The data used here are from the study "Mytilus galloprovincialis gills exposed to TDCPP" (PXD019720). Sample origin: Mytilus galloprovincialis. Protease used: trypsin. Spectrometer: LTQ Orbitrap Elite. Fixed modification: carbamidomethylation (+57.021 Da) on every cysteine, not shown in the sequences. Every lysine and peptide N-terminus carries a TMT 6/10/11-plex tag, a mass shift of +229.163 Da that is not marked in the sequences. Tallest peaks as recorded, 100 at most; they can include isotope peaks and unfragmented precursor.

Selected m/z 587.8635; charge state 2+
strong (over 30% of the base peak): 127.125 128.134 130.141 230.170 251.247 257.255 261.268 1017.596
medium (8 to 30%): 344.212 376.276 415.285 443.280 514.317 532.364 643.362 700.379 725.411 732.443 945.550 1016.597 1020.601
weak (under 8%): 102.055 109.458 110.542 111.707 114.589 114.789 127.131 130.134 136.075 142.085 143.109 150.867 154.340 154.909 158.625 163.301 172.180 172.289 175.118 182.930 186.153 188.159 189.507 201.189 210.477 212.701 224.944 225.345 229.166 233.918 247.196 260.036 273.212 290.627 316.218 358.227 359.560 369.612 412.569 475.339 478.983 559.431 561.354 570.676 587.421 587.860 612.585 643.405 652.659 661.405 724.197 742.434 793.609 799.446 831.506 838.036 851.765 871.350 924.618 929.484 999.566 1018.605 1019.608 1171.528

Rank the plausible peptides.
NVAEGVK (confident, 99%)

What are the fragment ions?
128.134 -> tag reporter, 127.125 -> tag reporter, 230.170 -> cleaved tag, 130.141 -> tag reporter, 376.276 -> y1+, 344.212 -> b1+, 700.379 -> b5+, 643.362 -> b4+, 732.443 -> y5+, 532.364 -> y3+, 443.280 -> b2+, 415.285 -> a2+, 514.317 -> b3+, 799.446 -> b6+, 316.218 -> a1+, 127.131 -> tag reporter, 661.405 -> y4+, 130.134 -> tag reporter, 475.339 -> y2+, 831.506 -> y6+, 587.860 -> precursor++, 102.055 -> imm. E

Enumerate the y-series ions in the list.
y1, y2, y3, y4, y5 and y6.

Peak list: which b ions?
b1, b2, b3, b4, b5 and b6.

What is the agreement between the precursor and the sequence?
Using the theoretical m/z of 587.8634, one obtains an error of +0.1 ppm.